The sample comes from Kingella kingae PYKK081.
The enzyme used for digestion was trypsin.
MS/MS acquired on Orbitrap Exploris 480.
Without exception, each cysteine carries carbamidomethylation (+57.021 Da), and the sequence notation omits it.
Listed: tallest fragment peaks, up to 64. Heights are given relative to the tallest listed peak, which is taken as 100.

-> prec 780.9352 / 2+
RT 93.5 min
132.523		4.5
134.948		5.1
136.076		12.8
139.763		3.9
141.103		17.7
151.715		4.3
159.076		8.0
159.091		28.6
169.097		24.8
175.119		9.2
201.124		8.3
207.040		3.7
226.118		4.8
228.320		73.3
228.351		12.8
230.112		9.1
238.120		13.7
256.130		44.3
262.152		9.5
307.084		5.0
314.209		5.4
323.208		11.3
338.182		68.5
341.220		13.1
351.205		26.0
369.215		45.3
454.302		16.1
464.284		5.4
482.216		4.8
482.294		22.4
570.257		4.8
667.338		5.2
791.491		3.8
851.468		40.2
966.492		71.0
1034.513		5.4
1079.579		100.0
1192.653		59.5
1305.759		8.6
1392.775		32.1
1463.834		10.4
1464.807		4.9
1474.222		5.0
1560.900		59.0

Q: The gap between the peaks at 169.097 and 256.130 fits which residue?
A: Here the gap is 87.033, a match for serine (S) with its residue mass of 87.032.

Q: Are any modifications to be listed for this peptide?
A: No modification to report.

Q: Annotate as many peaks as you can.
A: 175.119 (y(1)); 338.182 (y(2)); 667.338 (y(5)); 851.468 (y(7)); 966.492 (y(8)); 1079.579 (y(9)); 1192.653 (y(10)); 1305.759 (y(11)); 1392.775 (y(12)); 1463.834 (y(13)); 169.097 (b(2)); 256.130 (b(3)); 369.215 (b(4)); 482.294 (b(5)); 238.120 (b(3)-H2O); 351.205 (b(4)-H2O); 464.284 (b(5)-H2O); 141.103 (a(2)); 341.220 (a(4)); 454.302 (a(5)); 159.076 (internal AS); 201.124 (internal SL); 314.209 (internal SLL); 136.076 (immonium Y)

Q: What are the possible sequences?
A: PASLLIDALTLDYR [99%]

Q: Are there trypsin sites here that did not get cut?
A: Count: 0.

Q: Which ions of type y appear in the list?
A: y1, y2, y5, y7, y8, y9, y10, y11, y12 and y13.

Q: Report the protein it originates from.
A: 23S rRNA methyltransferase (NCTC10529_00275, A0AAX2J1T5), residues 286 to 299.

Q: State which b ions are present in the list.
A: b2, b3, b4 and b5.